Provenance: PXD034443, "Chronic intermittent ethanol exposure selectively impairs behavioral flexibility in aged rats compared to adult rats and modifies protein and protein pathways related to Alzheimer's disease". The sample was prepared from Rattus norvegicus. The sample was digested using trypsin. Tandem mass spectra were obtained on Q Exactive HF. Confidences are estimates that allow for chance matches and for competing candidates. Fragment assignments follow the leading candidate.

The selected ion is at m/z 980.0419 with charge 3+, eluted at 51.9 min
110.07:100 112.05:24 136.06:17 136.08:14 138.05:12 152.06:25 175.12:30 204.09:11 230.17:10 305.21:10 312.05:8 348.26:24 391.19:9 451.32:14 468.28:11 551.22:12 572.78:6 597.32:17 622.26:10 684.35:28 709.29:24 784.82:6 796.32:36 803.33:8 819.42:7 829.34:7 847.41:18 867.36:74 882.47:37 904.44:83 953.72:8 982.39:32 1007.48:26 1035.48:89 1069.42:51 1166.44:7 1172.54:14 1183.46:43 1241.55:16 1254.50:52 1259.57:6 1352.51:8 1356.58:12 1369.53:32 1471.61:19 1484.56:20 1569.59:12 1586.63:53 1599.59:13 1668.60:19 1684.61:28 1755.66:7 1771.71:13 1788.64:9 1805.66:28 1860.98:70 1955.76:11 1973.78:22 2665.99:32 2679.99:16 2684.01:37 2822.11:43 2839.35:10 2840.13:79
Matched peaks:
110.07	Imm-H
1035.48	b6
904.44	b5
867.36	y8
1586.63	b11-98
1254.50	y12
1069.42	y10
1183.46	y11
796.32	y7
982.39	y9
1369.53	y13
175.12	y1
684.35	b3
1805.66	y17-98
1684.61	b11
1007.48	a6
709.29	y6
1973.78	b15-98
1484.56	y14
1471.61	b10-98
1668.60	y16-98
847.41	b4
597.32	b2
1241.55	b8-98
136.08	Imm-Y
1172.54	b7
1599.59	y15
1771.71	b13-98
551.22	y4
1356.58	b9-98
1569.59	b10
468.28	b1
622.26	y5
305.21	cleaved tag
391.19	y3
819.42	a4
829.34	b12-98^2+
1166.44	y11-17
1755.66	b12
Sequences that fit:
1) (tmtpro)-YESYGMHS(ph)DDDANSDASSAC(cam)SER 99%
Mods: a TMTpro tag on the N-terminus, phosphorylation on S8 and carbamidomethylation on C20
Precursor error: +0.4 ppm
Cleavages seen: 21 of 22
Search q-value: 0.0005
From protein: CLIP-associating protein 2 (Clasp2, Q99JD4)
Taxon: Rattus norvegicus
Observed mass: 2937.104 Da
Residues the ladder does not order: S21-E22